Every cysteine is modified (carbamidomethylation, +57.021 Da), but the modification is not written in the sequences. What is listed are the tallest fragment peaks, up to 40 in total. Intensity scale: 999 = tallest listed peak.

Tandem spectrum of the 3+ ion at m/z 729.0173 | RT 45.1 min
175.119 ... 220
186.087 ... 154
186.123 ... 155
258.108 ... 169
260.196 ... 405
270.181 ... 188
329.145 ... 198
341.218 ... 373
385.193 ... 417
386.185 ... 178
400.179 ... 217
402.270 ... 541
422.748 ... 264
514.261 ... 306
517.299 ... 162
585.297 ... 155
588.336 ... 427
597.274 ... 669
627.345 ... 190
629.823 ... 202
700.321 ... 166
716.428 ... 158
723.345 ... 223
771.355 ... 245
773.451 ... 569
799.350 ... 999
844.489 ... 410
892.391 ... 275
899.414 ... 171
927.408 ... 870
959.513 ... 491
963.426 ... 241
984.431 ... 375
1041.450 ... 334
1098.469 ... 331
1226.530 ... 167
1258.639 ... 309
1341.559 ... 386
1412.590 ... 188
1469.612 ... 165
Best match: GGGGRPDMAQGGGQDAGKADAAIK
Chance of being right: 99%
Next best: none found
Modified residues: none
Elemental formula: C87H145N31O33S
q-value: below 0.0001
Protein's organism: Ruegeria pomeroyi
Observed mass: 2184.030 Da
Annotated peaks:
b9	799.350
b10	927.408
b7	597.274
y8	773.451
y4	402.270
y10	959.513
y6	588.336
b5	385.193
y9	844.489
y2	260.196
b15	1341.559
b11	984.431
b12	1041.450
b13	1098.469
y14	1258.639
b20(2+)	892.391
y9(2+)	422.748
a9	771.355
b22(2+)	963.426
p-NH3(3+)	723.345
b9(2+)	400.179
y14(2+)	629.823
int(ADAA)	329.145
b16	1412.590
a10	899.414
int(ADA)	258.108
b14	1226.530
b17	1469.612
y5	517.299
y7	716.428
int(GK)	186.123
int(QG)	186.087

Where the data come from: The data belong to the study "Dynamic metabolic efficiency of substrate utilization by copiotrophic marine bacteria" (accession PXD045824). Species listed for the study: Alteromonas macleodii and Ruegeria pomeroyi DSS-3. Sample conditions: strain: DSS-3; material: cells; medium: acetate. Proteolysis was carried out with trypsin. Measurements were performed with Orbitrap Fusion as the instrument.